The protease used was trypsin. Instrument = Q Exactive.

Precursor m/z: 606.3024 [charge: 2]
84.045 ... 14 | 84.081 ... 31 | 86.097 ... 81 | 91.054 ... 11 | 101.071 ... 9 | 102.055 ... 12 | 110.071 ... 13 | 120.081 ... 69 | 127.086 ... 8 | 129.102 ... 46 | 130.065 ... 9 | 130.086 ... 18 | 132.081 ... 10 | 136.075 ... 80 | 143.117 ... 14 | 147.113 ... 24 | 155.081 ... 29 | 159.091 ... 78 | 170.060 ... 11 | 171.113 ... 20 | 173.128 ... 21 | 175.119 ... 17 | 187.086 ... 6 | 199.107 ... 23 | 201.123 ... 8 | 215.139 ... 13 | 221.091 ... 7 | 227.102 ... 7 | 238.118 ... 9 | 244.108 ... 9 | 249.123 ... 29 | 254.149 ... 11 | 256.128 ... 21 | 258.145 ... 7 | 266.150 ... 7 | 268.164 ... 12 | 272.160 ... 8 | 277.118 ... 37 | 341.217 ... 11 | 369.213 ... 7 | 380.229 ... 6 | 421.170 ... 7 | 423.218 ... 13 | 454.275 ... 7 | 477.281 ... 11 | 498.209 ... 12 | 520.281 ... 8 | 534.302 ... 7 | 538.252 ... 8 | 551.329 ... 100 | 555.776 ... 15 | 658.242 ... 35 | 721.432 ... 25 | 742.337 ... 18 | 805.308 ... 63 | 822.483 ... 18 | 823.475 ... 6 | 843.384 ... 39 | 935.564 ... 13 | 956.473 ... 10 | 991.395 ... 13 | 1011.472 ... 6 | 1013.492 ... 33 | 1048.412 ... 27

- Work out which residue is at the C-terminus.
  That is lysine (K).

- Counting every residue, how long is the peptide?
  The peptide is 11 residues long.

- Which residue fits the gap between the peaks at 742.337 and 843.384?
  The gap comes to 101.047. The residue that fits is threonine (T), residue mass 101.048.

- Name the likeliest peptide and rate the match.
  TPGITGFDFEK (confidence 0.99)

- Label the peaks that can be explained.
  y1	147.113
y3	423.218
y4	538.252
y6	742.337
y7	843.384
y8	956.473
y9	1013.492
y10^2+	555.776
b2	199.107
b3	256.128
b4	369.213
y1-H2O	129.102
y1-NH3	130.086
y2-H2O	258.145
b3-H2O	238.118
a2	171.113
a4	341.217
int(GIT-H2O)	254.149
int(PGI)	268.164
int(GIT)	272.160
int(TGFD)	421.170
E-H2O immonium	84.045
K-NH3 immonium	84.081
L/I immonium	86.097
E immonium	102.055
F immonium	120.081